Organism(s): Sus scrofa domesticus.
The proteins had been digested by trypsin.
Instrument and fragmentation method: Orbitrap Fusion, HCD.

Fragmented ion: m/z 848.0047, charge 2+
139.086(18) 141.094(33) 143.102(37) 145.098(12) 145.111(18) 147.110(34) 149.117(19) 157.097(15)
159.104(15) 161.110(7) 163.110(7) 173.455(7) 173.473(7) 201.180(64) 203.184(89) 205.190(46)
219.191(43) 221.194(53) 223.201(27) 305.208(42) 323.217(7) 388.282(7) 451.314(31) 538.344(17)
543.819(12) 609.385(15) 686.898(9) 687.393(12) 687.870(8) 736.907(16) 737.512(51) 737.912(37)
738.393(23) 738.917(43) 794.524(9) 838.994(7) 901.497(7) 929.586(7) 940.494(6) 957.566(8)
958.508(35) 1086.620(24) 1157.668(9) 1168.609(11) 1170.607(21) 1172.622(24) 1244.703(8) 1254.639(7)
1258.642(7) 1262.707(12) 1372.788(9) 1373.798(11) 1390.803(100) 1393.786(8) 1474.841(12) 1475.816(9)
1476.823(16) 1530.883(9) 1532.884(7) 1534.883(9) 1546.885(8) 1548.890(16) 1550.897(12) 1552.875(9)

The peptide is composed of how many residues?
7 residues.

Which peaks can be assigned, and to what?
| m/z | ion |
|---|---|
| 451.314 | y(1) +K[iTRAQ8plex] |
| 538.344 | y(2) +S |
| 609.385 | y(3) +A |
| 901.497 | y(5) +YE |
| 958.508 | y(6) +G |
| 737.512 | b(1) +[iTRAQ8plex]-K[iTRAQ8plex] |
| 794.524 | b(2) +G |
| 1086.620 | b(4) +YE |
| 543.819 | b(4)++ |
| 1157.668 | b(5) +A |
| 1244.703 | b(6) +S |
| 940.494 | y(6)-H2O |
| 929.586 | a(3) |
| 838.994 | precursor-H2O++ |
| 305.208 | whole tag |

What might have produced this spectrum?
[iTRAQ8plex]-K[iTRAQ8plex]GYEASK[iTRAQ8plex], probability 98%